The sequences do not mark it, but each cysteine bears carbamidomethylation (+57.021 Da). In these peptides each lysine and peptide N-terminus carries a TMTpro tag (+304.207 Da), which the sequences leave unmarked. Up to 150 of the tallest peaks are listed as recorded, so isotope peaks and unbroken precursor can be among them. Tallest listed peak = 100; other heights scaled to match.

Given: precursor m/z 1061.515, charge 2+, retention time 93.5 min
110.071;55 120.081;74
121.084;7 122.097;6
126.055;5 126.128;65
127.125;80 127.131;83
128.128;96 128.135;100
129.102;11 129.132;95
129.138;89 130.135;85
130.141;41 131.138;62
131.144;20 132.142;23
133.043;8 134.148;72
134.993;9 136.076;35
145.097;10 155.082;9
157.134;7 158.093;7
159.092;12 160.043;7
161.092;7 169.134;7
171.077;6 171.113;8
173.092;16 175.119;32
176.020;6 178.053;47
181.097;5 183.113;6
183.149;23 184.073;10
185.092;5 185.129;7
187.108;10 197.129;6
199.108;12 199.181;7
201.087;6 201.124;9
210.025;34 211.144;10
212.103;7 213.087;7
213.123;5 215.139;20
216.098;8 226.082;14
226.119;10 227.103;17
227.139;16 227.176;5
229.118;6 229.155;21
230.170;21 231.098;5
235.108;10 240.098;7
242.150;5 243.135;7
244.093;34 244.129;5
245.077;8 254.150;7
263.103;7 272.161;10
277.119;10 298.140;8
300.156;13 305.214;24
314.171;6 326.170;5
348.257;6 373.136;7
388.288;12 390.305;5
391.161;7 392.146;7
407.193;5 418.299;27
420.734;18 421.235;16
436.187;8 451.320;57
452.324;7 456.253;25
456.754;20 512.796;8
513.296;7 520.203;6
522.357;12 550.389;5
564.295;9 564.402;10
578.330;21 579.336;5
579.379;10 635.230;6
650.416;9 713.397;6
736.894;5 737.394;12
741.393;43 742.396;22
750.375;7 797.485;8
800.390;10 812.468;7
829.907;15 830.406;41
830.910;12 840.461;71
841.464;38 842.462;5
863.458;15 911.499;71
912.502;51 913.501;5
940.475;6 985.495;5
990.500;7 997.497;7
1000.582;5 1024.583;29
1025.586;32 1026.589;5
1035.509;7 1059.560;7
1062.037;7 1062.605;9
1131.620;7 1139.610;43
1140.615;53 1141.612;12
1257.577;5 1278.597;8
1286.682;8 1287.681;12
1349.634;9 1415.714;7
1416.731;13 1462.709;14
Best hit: LCYVALDFENEMATAA (confidence 99%)
Modifications: only the fixed ones; Formula: C87[13C]7H145N19[15N]2O30S2; Monoisotopic mass: 2121.0083 Da; Bonds covered: 10 of 15; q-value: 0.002; Specificity: one end was not made by the enzyme
Marked peaks: 161.092 [y2] | 418.299 [b1] | 578.330 [b2] | 741.393 [b3] | 840.461 [b4] | 911.499 [b5] | 1024.583 [b6] | 1139.610 [b7] | 1286.682 [b8] | 1415.714 [b9] | 244.129 [y3-H2O] | 390.305 [a1] | 713.397 [a3] | 812.468 [a4] | 300.156 [int ALD] | 373.136 [int ENE] | 391.161 [int FEN] | 392.146 [int DFE] | 520.203 [int FENE] | 120.081 [imm(F)] | 133.043 [imm(C(cam))] | 136.076 [imm(Y)] | 305.214 [intact tag] | 126.128 [reporter] | 127.125 [reporter] | 127.131 [reporter] | 128.128 [reporter] | 128.135 [reporter] | 129.132 [reporter] | 129.138 [reporter] | 130.135 [reporter] | 130.141 [reporter] | 131.138 [reporter] | 131.144 [reporter] | 132.142 [reporter] | 134.148 [reporter] | 121.084 [imm(F) 13C] | 579.336 [b2 13C] | 742.396 [b3 13C] | 841.464 [b4 13C] | 842.462 [b4 13C2] | 912.502 [b5 13C] | 913.501 [b5 13C2] | 1025.586 [b6 13C] | 1026.589 [b6 13C2] | 1140.615 [b7 13C] | 1141.612 [b7 13C2] | 1287.681 [b8 13C]

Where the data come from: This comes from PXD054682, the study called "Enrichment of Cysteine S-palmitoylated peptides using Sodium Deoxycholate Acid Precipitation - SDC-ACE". Species listed for the study: Acyrthosiphon pisum and Mus musculus. Experimental condition: material: tissue membrane protein fraction (pooled TMT mix of six tissues); tmt channels: kidney, heart, brain, liver, brown adipose tissue, white adipose tissue (2 replicates each), tissue mixture; extract: SDC-ACE enriched de-palmitoylated peptides; method: TMTpro labelling, high pH RP fractionation, Orbitrap Exploris 480, HCD; fraction: high pH fraction 04. The digesting enzyme was trypsin. Ions fragmented via HCD.